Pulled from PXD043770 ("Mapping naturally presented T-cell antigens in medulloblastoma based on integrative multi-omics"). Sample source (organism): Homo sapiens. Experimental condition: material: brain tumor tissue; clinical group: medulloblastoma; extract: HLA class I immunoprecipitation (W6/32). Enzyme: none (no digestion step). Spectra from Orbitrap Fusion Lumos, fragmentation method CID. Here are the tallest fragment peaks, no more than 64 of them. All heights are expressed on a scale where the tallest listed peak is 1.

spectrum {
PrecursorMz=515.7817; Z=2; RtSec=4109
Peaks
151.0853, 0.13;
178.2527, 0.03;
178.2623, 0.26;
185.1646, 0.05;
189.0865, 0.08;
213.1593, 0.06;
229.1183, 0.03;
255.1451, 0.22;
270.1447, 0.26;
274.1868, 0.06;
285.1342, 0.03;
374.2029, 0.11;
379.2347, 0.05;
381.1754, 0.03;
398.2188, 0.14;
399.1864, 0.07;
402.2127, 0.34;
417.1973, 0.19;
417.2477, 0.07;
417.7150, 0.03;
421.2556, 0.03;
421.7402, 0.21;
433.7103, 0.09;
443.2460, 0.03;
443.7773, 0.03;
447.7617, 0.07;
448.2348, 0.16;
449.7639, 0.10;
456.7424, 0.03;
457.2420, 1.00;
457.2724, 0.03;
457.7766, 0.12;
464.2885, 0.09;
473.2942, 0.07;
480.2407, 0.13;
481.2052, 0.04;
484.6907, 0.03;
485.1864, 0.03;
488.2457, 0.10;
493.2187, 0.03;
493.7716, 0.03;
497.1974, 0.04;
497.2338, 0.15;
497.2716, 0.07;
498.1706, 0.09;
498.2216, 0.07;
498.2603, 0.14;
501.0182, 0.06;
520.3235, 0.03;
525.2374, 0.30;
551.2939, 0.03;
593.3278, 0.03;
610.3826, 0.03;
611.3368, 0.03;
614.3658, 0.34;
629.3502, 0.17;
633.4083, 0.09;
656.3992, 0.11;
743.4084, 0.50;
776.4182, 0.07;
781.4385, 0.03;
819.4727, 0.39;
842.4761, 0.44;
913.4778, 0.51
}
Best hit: STVEVIFHV (prob. 99%)
Mods: none | Elemental formula: C48H75N11O14 | Precursor error: -0.6 ppm | Matched intensity: 60% | Cleavages seen: 6 of 8 | Precursor neutral mass: 1029.549 Da | Residues the ladder does not order: S1-T2, V5-I6
Assignments:
* 185.1646 = internal VI-CO
* 189.0865 = b2
* 213.1593 = internal VI
* 229.1183 = internal VE
* 255.1451 = y2
* 270.1447 = b3-H2O
* 285.1342 = internal FH
* 398.2188 = internal IFH
* 399.1864 = b4-H2O
* 402.2127 = y3
* 417.1973 = b4
* 421.7402 = y7++
* 448.2348 = b8-H2O++
* 457.2420 = b8++
* 498.2603 = b5-H2O
* 611.3368 = b6-H2O
* 614.3658 = y5
* 629.3502 = b6
* 743.4084 = y6
* 776.4182 = b7
* 842.4761 = y7
* 913.4778 = b8